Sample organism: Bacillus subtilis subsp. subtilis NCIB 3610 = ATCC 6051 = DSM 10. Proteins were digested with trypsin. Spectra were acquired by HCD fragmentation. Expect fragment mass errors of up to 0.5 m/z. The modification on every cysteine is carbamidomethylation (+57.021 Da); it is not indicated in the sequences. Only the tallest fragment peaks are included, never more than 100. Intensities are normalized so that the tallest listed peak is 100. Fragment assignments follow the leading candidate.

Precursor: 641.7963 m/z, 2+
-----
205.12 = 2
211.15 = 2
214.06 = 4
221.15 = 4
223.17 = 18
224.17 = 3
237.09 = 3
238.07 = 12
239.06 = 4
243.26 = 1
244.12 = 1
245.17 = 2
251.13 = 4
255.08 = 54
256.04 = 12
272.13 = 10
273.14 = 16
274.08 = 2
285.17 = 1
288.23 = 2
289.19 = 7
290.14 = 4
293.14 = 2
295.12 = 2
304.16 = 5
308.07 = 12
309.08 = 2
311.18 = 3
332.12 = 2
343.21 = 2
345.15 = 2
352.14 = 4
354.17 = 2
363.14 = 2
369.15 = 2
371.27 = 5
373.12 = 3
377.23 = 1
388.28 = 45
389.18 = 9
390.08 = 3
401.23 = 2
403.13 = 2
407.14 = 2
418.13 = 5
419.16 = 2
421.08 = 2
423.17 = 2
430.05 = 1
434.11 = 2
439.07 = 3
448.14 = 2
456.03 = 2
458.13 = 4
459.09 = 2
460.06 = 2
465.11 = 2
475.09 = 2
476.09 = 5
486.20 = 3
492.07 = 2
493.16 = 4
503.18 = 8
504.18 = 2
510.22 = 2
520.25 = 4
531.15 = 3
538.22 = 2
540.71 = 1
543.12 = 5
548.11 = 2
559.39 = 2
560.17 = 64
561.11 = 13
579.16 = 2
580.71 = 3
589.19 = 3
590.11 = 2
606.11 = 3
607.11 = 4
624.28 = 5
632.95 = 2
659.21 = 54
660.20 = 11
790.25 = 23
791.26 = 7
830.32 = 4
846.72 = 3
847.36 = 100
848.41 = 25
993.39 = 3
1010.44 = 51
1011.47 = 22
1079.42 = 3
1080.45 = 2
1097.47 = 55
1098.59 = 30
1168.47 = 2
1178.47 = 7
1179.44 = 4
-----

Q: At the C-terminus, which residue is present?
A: Arginine, written R.

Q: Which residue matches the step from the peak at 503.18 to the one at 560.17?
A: Spacing 56.99 -> glycine (G), residue mass 57.02.

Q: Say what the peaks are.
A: y2 +NR (289.19) | y3 +V (388.28) | y4 +D (503.18) | y5 +G (560.17) | y6 +V (659.21) | y7 +M (790.25) | y8 +G (847.36) | y9 +Y (1010.44) | y10 +S (1097.47) | y11 +A (1168.47) | b3 +NAS (273.14) | b5 +YG (493.16) | b6 +M (624.28) | y2-NH3 (272.13) | y3-NH3 (371.27) | y4-NH3 (486.20) | y5-NH3 (543.12) | y8-NH3 (830.32) | y9-NH3 (993.39) | y10-H2O (1079.42) | b3-H2O (255.08) | b4-H2O (418.13) | b5-H2O (475.09) | b5-NH3 (476.09) | b6-H2O (606.11) | b6-NH3 (607.11) | a3 (245.17) | y3 M+1 (389.18) | y4 M+1 (504.18) | y5 M+1 (561.11) | y6 M+1 (660.20) | y7 M+1 (791.26) | y8 M+1 (848.41) | y9 M+1 (1011.47) | y10 M+1 (1098.59)

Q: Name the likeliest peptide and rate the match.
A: NASYGMVGDVNR [0.99]

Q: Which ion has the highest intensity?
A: The ion observed at m/z 847.36 is y8. It represents the last 8 residues (GMVGDVNR), charge 1+.

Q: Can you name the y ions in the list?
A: y2, y3, y4, y5, y6, y7, y8, y9, y10 and y11.

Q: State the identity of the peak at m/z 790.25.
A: The identity of the m/z 790.25 peak is y7: the last 7 residues (MVGDVNR), charge 1+.

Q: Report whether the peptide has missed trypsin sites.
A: It has none.